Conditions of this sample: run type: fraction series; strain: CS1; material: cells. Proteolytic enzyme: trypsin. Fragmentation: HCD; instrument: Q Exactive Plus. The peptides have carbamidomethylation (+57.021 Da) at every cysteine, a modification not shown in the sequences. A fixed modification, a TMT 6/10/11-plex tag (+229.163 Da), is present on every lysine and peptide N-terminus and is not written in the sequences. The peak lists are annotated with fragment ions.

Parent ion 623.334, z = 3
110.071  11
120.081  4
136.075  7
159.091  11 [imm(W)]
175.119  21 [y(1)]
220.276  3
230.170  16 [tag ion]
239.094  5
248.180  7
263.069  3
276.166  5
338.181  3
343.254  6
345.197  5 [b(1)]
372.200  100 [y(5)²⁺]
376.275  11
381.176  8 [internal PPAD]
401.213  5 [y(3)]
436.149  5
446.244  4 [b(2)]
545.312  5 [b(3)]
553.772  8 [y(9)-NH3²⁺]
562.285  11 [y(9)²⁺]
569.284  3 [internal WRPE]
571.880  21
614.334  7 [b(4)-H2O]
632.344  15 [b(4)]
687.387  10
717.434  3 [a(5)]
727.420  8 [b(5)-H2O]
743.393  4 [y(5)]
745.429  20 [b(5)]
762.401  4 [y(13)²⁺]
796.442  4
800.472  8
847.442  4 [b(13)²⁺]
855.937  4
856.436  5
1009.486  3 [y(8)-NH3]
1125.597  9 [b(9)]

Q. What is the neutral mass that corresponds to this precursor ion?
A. 1866.980 Da. Working: subtract the proton mass 1.00728 from the m/z, then multiply by 3.

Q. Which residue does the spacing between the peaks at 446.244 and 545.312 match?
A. Delta = 99.068; match: valine (V) (residue mass 99.068).

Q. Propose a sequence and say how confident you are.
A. {"DTVSLPPADWRPER": 0.99}